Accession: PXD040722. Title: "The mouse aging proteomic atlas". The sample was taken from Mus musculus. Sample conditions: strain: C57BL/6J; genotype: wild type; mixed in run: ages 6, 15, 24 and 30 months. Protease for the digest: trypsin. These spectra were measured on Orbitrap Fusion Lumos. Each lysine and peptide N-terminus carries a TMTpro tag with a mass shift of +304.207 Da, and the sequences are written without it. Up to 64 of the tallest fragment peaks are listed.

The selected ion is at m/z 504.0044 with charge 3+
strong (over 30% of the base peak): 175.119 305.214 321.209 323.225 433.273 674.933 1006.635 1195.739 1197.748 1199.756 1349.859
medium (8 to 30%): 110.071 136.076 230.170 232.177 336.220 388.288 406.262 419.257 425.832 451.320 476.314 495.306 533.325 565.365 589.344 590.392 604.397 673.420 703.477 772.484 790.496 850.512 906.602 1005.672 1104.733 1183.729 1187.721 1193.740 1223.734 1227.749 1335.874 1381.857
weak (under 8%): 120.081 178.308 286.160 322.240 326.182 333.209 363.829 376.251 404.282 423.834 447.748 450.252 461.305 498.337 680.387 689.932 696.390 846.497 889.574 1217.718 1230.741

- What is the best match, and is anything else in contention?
  TVVSVLKR - almost certain, 98%

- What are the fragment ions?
    175.119 y1
  305.214 intact tag
  406.262 b1
  590.392 y2-17
  604.397 b3
  673.420 b4-18
  703.477 y3-17
  772.484 b5-18
  790.496 b5
  889.574 y5-17
  906.602 y5
  1005.672 y6
  1104.733 y7
  1335.874 b7